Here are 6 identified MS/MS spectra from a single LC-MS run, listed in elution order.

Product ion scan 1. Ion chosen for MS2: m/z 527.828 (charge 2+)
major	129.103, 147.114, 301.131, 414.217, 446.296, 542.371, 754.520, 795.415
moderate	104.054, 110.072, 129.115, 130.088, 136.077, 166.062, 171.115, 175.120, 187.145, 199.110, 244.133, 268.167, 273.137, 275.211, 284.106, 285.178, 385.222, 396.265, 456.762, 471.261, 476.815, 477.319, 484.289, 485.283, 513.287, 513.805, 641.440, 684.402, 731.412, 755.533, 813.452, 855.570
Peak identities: y1-H2O (129.10); b2 (301.13); y5 (542.37); y7 (754.52); b3 (414.22); y8²⁺ (446.30); y1 (147.11); H immonium (110.07); y6 (641.44); internal-GL (171.12); Y immonium (136.08); y1-NH3 (130.09); b4 (513.29); a2 (273.14); internal-PGLK (396.27); y2 (275.21); internal-PGL (268.17)
Top hit: YHLVPGLKK
Confidence: 99%

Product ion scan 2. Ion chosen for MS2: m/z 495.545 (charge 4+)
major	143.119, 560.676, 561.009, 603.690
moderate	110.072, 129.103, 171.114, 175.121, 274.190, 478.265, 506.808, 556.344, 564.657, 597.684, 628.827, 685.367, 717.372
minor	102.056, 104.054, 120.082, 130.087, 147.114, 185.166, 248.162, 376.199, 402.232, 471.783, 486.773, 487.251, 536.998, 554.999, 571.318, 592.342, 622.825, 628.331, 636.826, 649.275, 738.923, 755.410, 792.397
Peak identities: y16³⁺ (603.69); a2 (143.12); y15³⁺ iso1 (561.01); y15³⁺ (560.68); y10²⁺ (556.34); y9²⁺ (506.81); b2 (171.11); b16³⁺ (564.66); y1 (175.12); y14³⁺ (537.00); b7 (755.41); E immonium (102.06)
Top hit: GLEAERVLVATGRKPNLR
Confidence: 90%

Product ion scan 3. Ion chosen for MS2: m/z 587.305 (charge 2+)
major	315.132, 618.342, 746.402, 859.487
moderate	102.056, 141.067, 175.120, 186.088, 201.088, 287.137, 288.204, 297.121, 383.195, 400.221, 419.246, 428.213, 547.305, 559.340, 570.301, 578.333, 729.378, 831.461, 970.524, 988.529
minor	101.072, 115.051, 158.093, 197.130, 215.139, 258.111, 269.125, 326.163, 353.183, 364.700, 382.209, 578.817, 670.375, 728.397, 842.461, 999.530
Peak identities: y6 (746.40); y5 (618.34); y7 (859.49); b4 (315.13); b3 (186.09); y4 (547.31); y1 (175.12); internal-AE (201.09); y6-NH3 (729.38); y8 (988.53); a4 (287.14); y3 (419.25); a5 (400.22); y2 (288.20); b4-H2O (297.12); b5 (428.21); y8-H2O (970.52); E immonium (102.06); internal-GAE (258.11); y7-NH3 (842.46); Q immonium (101.07); a3 (158.09); b2 (115.05)
Top hit: GGAEIQAQMLR
Confidence: 90%

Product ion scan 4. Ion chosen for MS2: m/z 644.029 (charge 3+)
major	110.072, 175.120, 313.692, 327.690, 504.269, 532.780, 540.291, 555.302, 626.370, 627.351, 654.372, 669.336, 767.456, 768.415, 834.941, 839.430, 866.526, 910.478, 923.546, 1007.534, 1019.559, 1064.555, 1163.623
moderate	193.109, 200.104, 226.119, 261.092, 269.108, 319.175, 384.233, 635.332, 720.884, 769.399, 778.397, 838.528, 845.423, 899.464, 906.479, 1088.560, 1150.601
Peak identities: y10 (1064.56); b7 (767.46); b6 (654.37); y10²⁺ (532.78); y9²⁺ (504.27); y9 (1007.53); b9 (923.55); b8 (866.53); y5 (669.34); b5 (555.30); y11 (1163.62); y1 (175.12); b6²⁺ (327.69); H immonium (110.07); y4 (540.29); y8 (910.48); a8 (838.53); b6-NH3²⁺ (319.18); b7²⁺ (384.23); internal-GPA (226.12)
Top hit: IRGNNVLVGPAAVEHLDR
Confidence: 99%

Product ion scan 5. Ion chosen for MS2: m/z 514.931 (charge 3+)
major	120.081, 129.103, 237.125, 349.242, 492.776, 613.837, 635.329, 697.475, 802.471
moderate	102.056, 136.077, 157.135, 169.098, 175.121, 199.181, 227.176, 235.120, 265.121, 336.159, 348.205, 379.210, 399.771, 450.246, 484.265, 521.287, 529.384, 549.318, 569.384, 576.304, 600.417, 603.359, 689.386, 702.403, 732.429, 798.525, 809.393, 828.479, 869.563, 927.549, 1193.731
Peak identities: y6 (635.33); F immonium (120.08); y5 (521.29); y3 (379.21); b7 (809.39); y4 (450.25); y1 (175.12); E immonium (102.06)
Top hit: FKEGFEAVNAAFGR
Confidence: 90%
Looks chimeric with: TYAIAPHIPAGVATPAILRK, 4+, precursor 515.81. Ions: b2 (265.12); b3 (336.16); y4 (529.38); y6 (697.48); y7 (798.53); y8 (869.56)

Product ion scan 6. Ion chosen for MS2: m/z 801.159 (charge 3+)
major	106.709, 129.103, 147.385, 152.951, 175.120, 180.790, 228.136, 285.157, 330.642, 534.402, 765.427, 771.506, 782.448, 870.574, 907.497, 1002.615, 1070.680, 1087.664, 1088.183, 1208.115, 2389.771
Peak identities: y19²⁺ (1002.62); y1-H2O (129.10); y7 (771.51); y21²⁺ (1087.66); y8 (870.57); b2 (228.14); y10 (1070.68); b3 (285.16)
Top hit: LNGLAVRVPTPNVSLVDLVAILK
Confidence: 90%

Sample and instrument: The origin of the sample is Acididesulfobacillus acetoxydans. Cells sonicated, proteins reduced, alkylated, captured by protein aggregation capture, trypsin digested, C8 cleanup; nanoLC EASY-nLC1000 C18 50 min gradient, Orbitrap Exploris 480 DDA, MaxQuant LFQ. Proteins were digested with trypsin. Instrument and fragmentation method: Orbitrap Exploris 480, HCD.